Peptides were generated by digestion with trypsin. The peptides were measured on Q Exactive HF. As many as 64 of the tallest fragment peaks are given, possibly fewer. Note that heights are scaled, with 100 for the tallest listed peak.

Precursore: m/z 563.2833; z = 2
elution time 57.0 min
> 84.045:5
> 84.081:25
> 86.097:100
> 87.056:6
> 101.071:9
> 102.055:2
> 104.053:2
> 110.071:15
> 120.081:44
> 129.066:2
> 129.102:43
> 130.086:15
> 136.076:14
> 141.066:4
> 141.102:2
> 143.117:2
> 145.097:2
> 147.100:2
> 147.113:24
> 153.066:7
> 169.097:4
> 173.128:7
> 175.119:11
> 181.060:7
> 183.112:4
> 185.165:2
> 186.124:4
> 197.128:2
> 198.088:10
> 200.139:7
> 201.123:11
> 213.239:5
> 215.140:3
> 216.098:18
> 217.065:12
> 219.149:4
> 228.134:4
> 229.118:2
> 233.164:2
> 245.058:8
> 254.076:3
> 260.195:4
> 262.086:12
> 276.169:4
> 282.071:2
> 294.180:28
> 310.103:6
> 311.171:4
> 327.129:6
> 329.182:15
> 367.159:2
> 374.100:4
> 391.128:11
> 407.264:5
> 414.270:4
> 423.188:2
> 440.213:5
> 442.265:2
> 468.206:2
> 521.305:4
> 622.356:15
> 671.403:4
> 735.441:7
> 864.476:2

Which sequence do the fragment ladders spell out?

Converting the precursor at m/z 563.2833 (2+) to neutral mass gives 1124.552 Da.

The y ladder begins at 19.018 (water plus a proton) and is read from the C-terminus:
y1 147.113: +128.095 = K
y2 294.180: +147.067 = F
y3 407.264: +113.084 = L/I
y4 521.305: +114.041 = N
y5 622.356: +101.051 = T
y6 735.441: +113.085 = L/I
y7 864.476: +129.035 = E
From the last y ion to the whole peptide (MH+): 261.08 = a gap that fits C(+57.02) + T, or M(+15.99) + N (order open)

b series, reading in from the N-terminus, initial value a proton (1.007):
b2 262.086: +261.079 = a gap that fits C(+57.02) + T, or M(+15.99) + N (order open)
b3 391.128: +129.042 = E

Reading, N- to C-terminus: <gap 261.079>ELTNLFK (unresolved stretches are given as masses). Any L could be I.

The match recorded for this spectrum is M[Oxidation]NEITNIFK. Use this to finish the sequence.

The gap of 261.079 is M[Oxidation]N, calculated 261.078.
Total: 1124.554 Da calculated, 1124.552 Da from the precursor.

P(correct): 99%
Annotation:
- 147.11: y1+
- 294.18: y2+
- 407.26: y3+
- 521.31: y4+
- 622.36: y5+
- 735.44: y6+
- 864.48: y7+
- 262.09: b2+
- 391.13: b3+
- 129.10: y1-H2O+
- 130.09: y1-NH3+
- 276.17: y2-H2O+
- 198.09: b2-CH4SO+
- 245.06: b2-NH3+
- 327.13: b3-CH4SO+
- 374.10: b3-NH3+
- 440.21: b4-CH4SO+
- 197.13: internal IT-H2O
- 200.14: internal NI-CO
- 215.14: internal IT
- 216.10: internal TN
- 228.13: internal NI
- 311.17: internal ITN-H2O
- 329.18: internal ITN
- 442.27: internal ITNI
- 84.05: imm(E-H2O)
- 84.08: imm(K-NH3)
- 86.10: imm(L/I)
- 87.06: imm(N)
- 102.06: imm(E)
- 104.05: imm(M)
- 120.08: imm(F)